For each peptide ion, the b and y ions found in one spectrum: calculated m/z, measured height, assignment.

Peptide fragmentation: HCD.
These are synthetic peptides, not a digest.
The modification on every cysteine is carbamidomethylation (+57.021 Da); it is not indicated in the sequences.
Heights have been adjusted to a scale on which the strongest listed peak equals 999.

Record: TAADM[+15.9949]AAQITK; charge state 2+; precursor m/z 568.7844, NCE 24
> 1035.5139|47 <y10>
> 990.4561|60 <b10>
> 964.4768|948 <y9>
> 893.4397|598 <y8>
> 889.4084|127 <b9>
> 778.4128|328 <y7>
> 776.3243|89 <b8>
> 648.2657|75 <b7>
> 631.3774|437 <y6>
> 577.2286|86 <b6>
> 518.2606|262 <y10 2+>
> 506.1915|85 <b5>
> 489.3031|215 <y4>
> 482.7420|999 <y9 2+>
> 447.2235|145 <y8 2+>
> 389.7100|141 <y7 2+>
> 361.2445|197 <y3>
> 359.1561|171 <b4>
> 248.1605|361 <y2>
> 244.1292|277 <b3>
> 173.0921|907 <b2>
> 147.1128|200 <y1>

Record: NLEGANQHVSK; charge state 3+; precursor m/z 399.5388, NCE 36
> 840.4323|79 <y8>
> 712.3737|195 <y6>
> 598.3307|110 <y5>
> 470.2722|364 <y4>
> 420.7198|89 <y8 2+>
> 392.2090|101 <y7 2+>
> 356.6905|126 <y6 2+>
> 333.2133|368 <y3>
> 235.6397|68 <y4 2+>
> 234.1448|999 <y2>
> 228.1343|142 <b2>
> 147.1128|442 <y1>

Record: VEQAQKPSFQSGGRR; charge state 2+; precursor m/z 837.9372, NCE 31
> 1500.7554|330 <b14>
> 1318.6975|39 <y12>
> 1247.6604|41 <y11>
> 1230.6113|80 <b11>
> 1119.6018|100 <y10>
> 1015.5208|35 <b9>
> 991.5068|583 <y9>
> 807.4220|41 <y7>
> 788.4030|126 <y14 2+>
> 750.8813|47 <b14 2+>
> 723.8817|999 <y13 2+>
> 684.3675|77 <b6>
> 660.3536|131 <y6>
> 659.8524|235 <y12 2+>
> 624.3338|114 <y11 2+>
> 615.8093|44 <b11 2+>
> 560.3045|210 <y10 2+>
> 556.2725|183 <b5>
> 496.2570|44 <y9 2+>
> 428.2140|190 <b4>
> 357.1768|267 <b3>
> 229.1183|72 <b2>
> 175.1190|657 <y1>

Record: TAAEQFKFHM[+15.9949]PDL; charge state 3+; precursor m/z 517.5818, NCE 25
> 1178.5663|9 <y9>
> 1050.5077|18 <y8>
> 903.4393|22 <y7>
> 775.3444|24 <y6>
> 725.3452|321 <y12 2+>
> 710.3217|45 <b12 2+>
> 689.8267|999 <y11 2+>
> 654.3081|93 <y10 2+>
> 648.2988|3 <b6>
> 628.2759|20 <y5>
> 604.2819|30 <b10 2+>
> 589.7868|53 <y9 2+>
> 530.7642|18 <b9 2+>
> 525.7575|12 <y8 2+>
> 501.2303|3 <b5>
> 491.2170|40 <y4>
> 452.2233|3 <y7 2+>
> 373.1718|7 <b4>
> 344.1816|162 <y3>
> 247.1288|6 <y2>
> 244.1292|23 <b3>
> 173.0921|267 <b2>
> 132.1019|20 <y1>

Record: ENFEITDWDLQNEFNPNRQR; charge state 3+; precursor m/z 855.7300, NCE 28
> 1161.5486|163 <y18 2+>
> 1088.0143|257 <y17 2+>
> 1023.4930|492 <y16 2+>
> 966.9510|999 <y15 2+>
> 916.4272|290 <y14 2+>
> 858.9137|287 <y13 2+>
> 765.8740|116 <y12 2+>
> 734.3356|8 <b6>
> 708.3605|220 <y11 2+>
> 670.3743|8 <y5>
> 651.8185|27 <y10 2+>
> 587.7892|13 <y9 2+>
> 520.2038|62 <b4>
> 466.2465|8 <y7 2+>
> 392.7123|7 <y6 2+>
> 391.1612|41 <b3>
> 244.0928|128 <b2>
> 175.1190|25 <y1>

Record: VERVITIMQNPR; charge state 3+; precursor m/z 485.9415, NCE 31
> 942.5441|61 <b8>
> 859.4454|98 <y7>
> 758.3978|158 <y6>
> 698.4196|543 <b6>
> 678.8745|112 <y11 2+>
> 645.3137|999 <y5>
> 614.3531|43 <y10 2+>
> 597.3719|195 <b5>
> 514.2732|873 <y4>
> 484.2878|102 <b4>
> 406.2554|22 <b7 2+>
> 386.2146|303 <y3>
> 385.2194|66 <b3>
> 379.7025|14 <y6 2+>
> 349.7134|67 <b6 2+>
> 323.1605|74 <y5 2+>
> 272.1717|223 <y2>
> 257.6403|18 <y4 2+>
> 242.6475|14 <b4 2+>
> 229.1183|28 <b2>
> 175.1190|185 <y1>

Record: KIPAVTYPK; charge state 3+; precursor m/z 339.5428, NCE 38
> 508.2766|47 <y4>
> 410.2762|93 <b4>
> 407.2289|93 <y3>
> 339.2391|75 <b3>
> 244.1656|999 <y2>
> 242.1863|91 <b2>
> 147.1128|374 <y1>